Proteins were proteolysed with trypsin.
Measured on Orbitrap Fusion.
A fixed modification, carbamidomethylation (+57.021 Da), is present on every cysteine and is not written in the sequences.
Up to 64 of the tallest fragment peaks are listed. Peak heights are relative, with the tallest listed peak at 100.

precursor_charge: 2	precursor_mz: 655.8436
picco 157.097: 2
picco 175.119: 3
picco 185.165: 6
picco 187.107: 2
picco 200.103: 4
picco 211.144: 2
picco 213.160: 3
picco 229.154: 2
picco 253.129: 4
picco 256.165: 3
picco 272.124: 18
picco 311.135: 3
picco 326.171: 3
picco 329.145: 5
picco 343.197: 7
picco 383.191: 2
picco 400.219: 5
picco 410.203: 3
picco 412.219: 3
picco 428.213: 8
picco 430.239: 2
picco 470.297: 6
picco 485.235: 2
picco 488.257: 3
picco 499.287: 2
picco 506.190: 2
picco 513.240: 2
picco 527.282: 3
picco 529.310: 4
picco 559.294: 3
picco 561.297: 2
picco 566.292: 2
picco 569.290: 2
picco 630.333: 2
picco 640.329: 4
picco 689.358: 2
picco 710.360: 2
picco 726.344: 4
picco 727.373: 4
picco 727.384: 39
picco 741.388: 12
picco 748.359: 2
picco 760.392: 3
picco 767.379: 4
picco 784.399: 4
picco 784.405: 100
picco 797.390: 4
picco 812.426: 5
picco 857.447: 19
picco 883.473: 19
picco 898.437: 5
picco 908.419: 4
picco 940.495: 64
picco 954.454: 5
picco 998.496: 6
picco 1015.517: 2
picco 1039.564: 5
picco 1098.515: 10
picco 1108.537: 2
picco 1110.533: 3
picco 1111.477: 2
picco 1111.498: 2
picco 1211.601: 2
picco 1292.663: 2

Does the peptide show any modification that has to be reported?
No, none to report.

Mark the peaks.
y1 at 175.119 | y4 at 488.257 | y5 at 559.294 | y6 at 630.333 | y7 at 727.384 | y8 at 784.405 | y9 at 883.473 | y10 at 940.495 | y11 at 1039.564 | y13 at 1211.601 | b2 at 157.097 | b3 at 272.124 | b5 at 428.213 | b6 at 527.282 | y7-NH3 at 710.360 | y8-NH3 at 767.379 | y12-NH3^2 at 569.290 | b5-H2O at 410.203 | b7-H2O at 566.292 | a5 at 400.219 | a6 at 499.287 | QA internal at 200.103 | VGV internal at 256.165 | GDVG internal at 329.145

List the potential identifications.
VGDVGVGPAANQAR
Certainty: confident, 99%

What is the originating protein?
Collagen-binding protein (APY09_01950, A0A0V8RYJ2), residues 838 to 851 (shared; other genes: 1).

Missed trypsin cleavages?
None were missed.